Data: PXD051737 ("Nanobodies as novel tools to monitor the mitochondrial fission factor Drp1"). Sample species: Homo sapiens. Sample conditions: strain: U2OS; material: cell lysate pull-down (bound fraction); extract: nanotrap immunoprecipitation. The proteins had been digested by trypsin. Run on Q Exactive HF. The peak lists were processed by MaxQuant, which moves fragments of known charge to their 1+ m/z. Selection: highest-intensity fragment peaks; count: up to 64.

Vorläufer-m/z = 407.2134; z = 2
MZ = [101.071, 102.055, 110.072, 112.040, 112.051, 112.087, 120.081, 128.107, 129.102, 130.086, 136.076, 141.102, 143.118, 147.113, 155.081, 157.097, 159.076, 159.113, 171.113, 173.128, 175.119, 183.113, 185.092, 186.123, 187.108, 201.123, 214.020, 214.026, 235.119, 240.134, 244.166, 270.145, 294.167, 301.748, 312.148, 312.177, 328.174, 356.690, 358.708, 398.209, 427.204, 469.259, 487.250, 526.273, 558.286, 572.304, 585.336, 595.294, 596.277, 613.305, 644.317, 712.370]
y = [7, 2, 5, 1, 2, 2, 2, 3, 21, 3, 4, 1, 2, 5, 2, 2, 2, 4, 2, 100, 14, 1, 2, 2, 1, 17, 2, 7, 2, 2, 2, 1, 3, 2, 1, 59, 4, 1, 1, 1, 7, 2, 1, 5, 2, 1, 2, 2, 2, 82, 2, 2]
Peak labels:
175.119: y1 +R
312.177: y2 +H
427.204: y3 +D
526.273: y4 +V
613.305: y5 +S
712.370: y6 +V
356.690: y6 2+
201.123: b2 +TV
294.167: y2-H2O
595.294: y5-H2O
596.277: y5-NH3
183.113: b2-H2O
270.145: b3-H2O
173.128: a2
398.209: p-H2O 2+
159.113: internal VS-CO
187.108: internal VS
110.072: H immonium
112.087: R-NH3 immonium
Putative IDs:
1. TVSVDHR (confidence 0.99)
Modified residues: none
Calculated monoisotopic mass: 812.4141 Da
Precursor error: -2.2 ppm
Matched intensity: 76%
Cleavages seen: 6 of 6
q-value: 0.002
Protein: Translocon-associated protein subunit delta (SSR4, P51571)
Residues: 133-139
Neutral mass: 812.412 Da
Peptide ends: one end was not made by the enzyme